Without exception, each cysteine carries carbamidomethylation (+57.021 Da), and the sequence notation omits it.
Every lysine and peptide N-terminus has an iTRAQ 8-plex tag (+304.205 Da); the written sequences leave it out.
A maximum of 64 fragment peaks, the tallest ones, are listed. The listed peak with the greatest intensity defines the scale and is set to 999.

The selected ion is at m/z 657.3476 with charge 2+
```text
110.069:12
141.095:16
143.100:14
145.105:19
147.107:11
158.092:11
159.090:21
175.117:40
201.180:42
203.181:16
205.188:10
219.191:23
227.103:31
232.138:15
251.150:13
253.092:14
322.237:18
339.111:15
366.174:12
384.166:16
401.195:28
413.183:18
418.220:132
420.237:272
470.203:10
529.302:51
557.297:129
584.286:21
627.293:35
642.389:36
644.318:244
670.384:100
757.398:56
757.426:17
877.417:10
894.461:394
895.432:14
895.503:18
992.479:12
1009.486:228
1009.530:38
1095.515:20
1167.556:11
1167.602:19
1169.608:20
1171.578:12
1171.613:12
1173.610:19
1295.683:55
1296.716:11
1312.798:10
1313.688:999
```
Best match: DHLPEWGR (0.99)
Molecular formula: C52[13C]7H88N17[15N]O16
Calculated mass: 1312.6831 Da
Precursor mass error: -1.9 ppm
Explained intensity: 78%
Backbone bonds with an ion: 6 of 7
Taxon: Arachis hypogaea
Peak assignments: 175.117 y1; 232.138 y2; 418.220 y3; 644.318 y5; 757.398 y6; 894.461 y7; 420.237 b1; 557.297 b2; 670.384 b3; 158.092 y1-NH3; 401.195 y3-NH3; 627.293 y5-NH3; 877.417 y7-NH3; 529.302 a2; 642.389 a3; 1313.688 p; 227.103 internal PE; 251.150 internal HL; 413.183 internal PEW; 470.203 internal PEWG; 110.069 imm H; 159.090 imm W

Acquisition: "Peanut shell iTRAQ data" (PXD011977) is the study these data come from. This sample is of Arachis hypogaea origin. Peptides were generated by digestion with trypsin. Mass spectrometer: TripleTOF 5600.